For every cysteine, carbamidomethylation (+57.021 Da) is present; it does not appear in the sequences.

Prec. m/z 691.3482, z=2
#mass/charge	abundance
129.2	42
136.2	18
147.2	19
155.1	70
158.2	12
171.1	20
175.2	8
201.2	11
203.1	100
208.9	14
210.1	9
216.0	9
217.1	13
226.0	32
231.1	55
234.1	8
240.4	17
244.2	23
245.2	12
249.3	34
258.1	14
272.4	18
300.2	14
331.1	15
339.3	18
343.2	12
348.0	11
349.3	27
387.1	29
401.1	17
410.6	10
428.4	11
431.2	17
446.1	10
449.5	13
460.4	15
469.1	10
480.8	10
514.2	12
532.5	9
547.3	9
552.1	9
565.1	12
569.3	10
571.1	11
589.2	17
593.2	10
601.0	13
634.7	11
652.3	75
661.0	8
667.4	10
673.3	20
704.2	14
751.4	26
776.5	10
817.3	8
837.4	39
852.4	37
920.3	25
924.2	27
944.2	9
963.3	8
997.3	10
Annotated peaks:
- y1, 147.2
- y3, 349.3
- y5, 565.1
- y6, 652.3
- y7, 751.4
- y8, 852.4
- b2, 231.1
- b4, 401.1
- b8, 817.3
- y1-H2O, 129.2
- y5-H2O, 547.3
- a2, 203.1
Plausible peptides: {"VMLGETVSSETTK": 0.99}
Molecular formula: C57H100N14O23S; Bonds covered: 8 of 12; Precursor neutral mass: 1380.682 Da

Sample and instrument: Enzyme used for proteolysis: trypsin. MS instrument: Orbitrap Fusion Lumos. MS2 resolution: low (0.5 m/z tolerance).